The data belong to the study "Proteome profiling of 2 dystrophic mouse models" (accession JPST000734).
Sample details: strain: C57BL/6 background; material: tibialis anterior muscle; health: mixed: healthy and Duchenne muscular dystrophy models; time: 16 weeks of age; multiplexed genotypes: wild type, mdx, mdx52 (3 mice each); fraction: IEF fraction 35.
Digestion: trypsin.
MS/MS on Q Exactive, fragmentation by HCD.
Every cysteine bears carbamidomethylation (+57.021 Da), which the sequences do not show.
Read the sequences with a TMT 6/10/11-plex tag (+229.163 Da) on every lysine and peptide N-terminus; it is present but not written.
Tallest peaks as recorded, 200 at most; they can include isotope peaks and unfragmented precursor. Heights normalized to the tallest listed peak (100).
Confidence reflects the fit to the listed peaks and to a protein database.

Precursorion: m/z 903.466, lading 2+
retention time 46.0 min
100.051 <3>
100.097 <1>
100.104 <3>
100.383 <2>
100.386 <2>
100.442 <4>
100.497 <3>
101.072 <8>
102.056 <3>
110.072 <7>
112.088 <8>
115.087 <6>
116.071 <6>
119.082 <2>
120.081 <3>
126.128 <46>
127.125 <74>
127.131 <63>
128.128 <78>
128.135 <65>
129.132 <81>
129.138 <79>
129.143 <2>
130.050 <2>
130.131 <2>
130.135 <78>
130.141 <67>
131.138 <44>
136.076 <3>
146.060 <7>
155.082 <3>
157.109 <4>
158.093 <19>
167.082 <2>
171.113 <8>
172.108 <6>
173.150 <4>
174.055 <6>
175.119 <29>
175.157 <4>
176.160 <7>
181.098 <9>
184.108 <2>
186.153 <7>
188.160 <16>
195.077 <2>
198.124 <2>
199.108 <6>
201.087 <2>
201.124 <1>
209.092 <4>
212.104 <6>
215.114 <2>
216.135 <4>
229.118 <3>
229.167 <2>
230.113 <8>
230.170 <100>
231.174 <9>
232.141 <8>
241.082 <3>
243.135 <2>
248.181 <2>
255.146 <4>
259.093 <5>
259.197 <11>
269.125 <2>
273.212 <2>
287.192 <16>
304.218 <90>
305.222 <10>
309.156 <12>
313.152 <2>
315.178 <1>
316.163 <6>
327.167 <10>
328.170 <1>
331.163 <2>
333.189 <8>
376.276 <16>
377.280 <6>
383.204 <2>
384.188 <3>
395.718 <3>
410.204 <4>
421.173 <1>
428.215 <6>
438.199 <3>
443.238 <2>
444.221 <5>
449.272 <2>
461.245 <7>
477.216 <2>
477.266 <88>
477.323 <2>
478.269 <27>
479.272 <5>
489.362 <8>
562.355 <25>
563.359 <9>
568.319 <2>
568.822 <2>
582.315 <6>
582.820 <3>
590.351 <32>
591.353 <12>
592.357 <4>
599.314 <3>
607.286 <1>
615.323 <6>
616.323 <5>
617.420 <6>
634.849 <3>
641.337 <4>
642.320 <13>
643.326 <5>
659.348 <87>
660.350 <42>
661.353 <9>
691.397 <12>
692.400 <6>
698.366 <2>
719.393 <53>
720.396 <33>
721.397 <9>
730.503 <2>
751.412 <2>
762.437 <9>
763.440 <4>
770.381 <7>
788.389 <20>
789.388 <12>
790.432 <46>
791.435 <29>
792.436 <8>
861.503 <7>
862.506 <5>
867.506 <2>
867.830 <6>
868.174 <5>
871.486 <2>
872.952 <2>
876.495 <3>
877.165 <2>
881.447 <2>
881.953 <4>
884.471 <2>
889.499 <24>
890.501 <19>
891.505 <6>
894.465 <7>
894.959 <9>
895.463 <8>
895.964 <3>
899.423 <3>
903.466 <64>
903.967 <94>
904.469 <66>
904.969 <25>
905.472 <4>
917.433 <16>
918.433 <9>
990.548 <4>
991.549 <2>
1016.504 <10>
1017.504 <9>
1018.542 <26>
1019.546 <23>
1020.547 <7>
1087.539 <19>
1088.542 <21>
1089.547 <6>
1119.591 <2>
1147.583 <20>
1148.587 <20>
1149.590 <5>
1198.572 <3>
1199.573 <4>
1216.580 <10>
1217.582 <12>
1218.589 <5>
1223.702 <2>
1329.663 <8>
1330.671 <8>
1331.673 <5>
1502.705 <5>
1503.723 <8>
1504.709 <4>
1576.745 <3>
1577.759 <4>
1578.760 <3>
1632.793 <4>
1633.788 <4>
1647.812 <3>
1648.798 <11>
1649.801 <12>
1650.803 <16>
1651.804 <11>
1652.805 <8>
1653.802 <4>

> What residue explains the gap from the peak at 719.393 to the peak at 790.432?
A gap of 71.039 fits alanine (A), residue mass 71.037.

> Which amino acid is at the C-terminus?
R, that is, arginine.

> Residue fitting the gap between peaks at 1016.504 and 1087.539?
For a gap of 71.035, the match is alanine (A), with residue mass 71.037.

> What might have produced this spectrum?
GW(kyn)LEAVEEPTQTGR
Est. probability: 90%

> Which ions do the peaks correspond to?
101.072 Imm-Q; 102.056 Imm-E; 112.088 Imm-R-17; 126.128 reporter; 127.125 reporter; 127.131 reporter; 128.128 reporter; 128.135 reporter; 129.132 reporter; 129.138 reporter; 129.143 reporter; 130.131 reporter; 130.135 reporter; 130.141 reporter; 131.138 reporter; 157.109 y1-18; 158.093 y1-17; 171.113 internal AV; 175.119 y1; 181.098 internal PT-18; 199.108 internal PT; 201.087 internal EA; 201.124 internal VE-28; 212.104 internal TQ-18; 215.114 y2-17; 229.118 internal VE; 230.113 internal TQ; 230.170 whole tag; 231.174 whole tag isotope; 232.141 y2; 241.082 internal EE-18; 243.135 internal LE; 259.093 internal EE; 259.197 a1; 287.192 b1; 309.156 internal PTQ-18; 313.152 internal TQT-18; 315.178 y3-18; 316.163 y3-17; 327.167 internal PTQ; 328.170 internal PTQ isotope; 331.163 internal TQT; 333.189 y3; 428.215 internal PTQT; 443.238 y4-18; 444.221 y4-17; 449.272 a2; 461.245 y4; 477.266 b2; 478.269 b2 isotope; 479.272 b2 2nd isotope; 562.355 a3; 563.359 a3 isotope; 590.351 b3; 591.353 b3 isotope; 592.357 b3 2nd isotope; 641.337 y6-18; 642.320 y6-17; 643.326 y6-17 isotope; 659.348 y6; 660.350 y6 isotope; 661.353 y6 2nd isotope; 691.397 a4; 692.400 a4 isotope; 719.393 b4; 720.396 b4 isotope; 721.397 b4 2nd isotope; 762.437 a5; 763.440 a5 isotope; 770.381 y7-18; 788.389 y7; 789.388 y7 isotope; 790.432 b5; 791.435 b5 isotope; 792.436 b5 2nd isotope; 861.503 a6; 862.506 a6 isotope; 871.486 b6-18; 889.499 b6; 890.501 b6 isotope; 891.505 b6 2nd isotope; 894.465 parent-18(2+); 894.959 parent-17(2+); 895.463 parent-17(2+) isotope; 895.964 parent-17(2+) 2nd isotope; 899.423 y8-18; 903.466 parent(2+); 903.967 parent(2+) isotope; 904.469 parent(2+) 2nd isotope; 904.969 parent(2+) 3rd isotope; 917.433 y8; 918.433 y8 isotope; 990.548 a7; 991.549 a7 isotope; 1016.504 y9; 1017.504 y9 isotope; 1018.542 b7; 1019.546 b7 isotope; 1020.547 b7 2nd isotope; 1087.539 y10; 1088.542 y10 isotope; 1089.547 y10 2nd isotope; 1119.591 a8; 1147.583 b8; 1148.587 b8 isotope; 1149.590 b8 2nd isotope; 1198.572 y11-18; 1199.573 y11-18 isotope; 1216.580 y11; 1217.582 y11 isotope; 1218.589 y11 2nd isotope; 1329.663 y12; 1330.671 y12 isotope; 1331.673 y12 2nd isotope; 1502.705 y13-17

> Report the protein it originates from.
Cullin-associated NEDD8-dissociated protein 2 (Cand2, Q6ZQ73), residues 411 to 424.